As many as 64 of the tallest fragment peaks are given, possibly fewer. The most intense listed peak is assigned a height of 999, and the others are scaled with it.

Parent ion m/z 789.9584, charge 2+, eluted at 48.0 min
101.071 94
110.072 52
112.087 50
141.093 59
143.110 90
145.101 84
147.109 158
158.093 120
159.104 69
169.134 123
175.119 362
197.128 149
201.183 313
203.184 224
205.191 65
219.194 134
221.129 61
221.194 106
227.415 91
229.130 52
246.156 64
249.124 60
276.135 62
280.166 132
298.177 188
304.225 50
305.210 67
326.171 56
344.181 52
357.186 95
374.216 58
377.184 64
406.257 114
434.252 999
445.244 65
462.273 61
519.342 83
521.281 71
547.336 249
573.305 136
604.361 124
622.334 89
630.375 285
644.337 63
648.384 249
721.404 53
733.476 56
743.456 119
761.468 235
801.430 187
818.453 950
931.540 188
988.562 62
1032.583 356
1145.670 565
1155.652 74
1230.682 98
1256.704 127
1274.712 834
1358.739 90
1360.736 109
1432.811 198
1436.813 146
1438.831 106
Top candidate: (+304.21)-EITIPVTFQAR
Estimated confidence: high
Modified residues: an iTRAQ 8-plex tag on the N-terminus | Elemental formula: C65[13C]7H119N18[15N]O20 | Bonds covered: 10 of 10 | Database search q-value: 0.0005 | Stretches of unproven order: none
Labelled peaks:
101.071	imm Q
112.087	imm R-NH3
158.093	y(1)-NH3
169.134	internal-PV-CO
175.119	y(1)
197.128	internal-PV
221.129	internal-TF-CO
229.130	y(2)-NH3
246.156	y(2)
249.124	internal-TF
276.135	internal-FQ
280.166	internal-PVT-H2O
298.177	internal-PVT
357.186	y(3)-NH3
374.216	y(3)
377.184	internal-TFQ
406.257	a(1)
434.252	b(1)
445.244	internal-PVTF
519.342	a(2)
521.281	y(4)
547.336	b(2)
573.305	internal-PVTFQ
622.334	y(5)
630.375	b(3)-H2O
644.337	internal-PVTFQA
648.384	b(3)
721.404	y(6)
733.476	a(4)
743.456	b(4)-H2O
761.468	b(4)
801.430	y(7)-NH3
818.453	y(7)
931.540	y(8)
1032.583	y(9)
1145.670	y(10)

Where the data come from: The origin of the sample is Capra hircus. Recorded for this sample: strain: Anhui white goat; material: ovary; itraq mix: prepubertal and pubertal ovaries. The protein sample was treated with trypsin for digestion. MS/MS acquired on Q Exactive HF.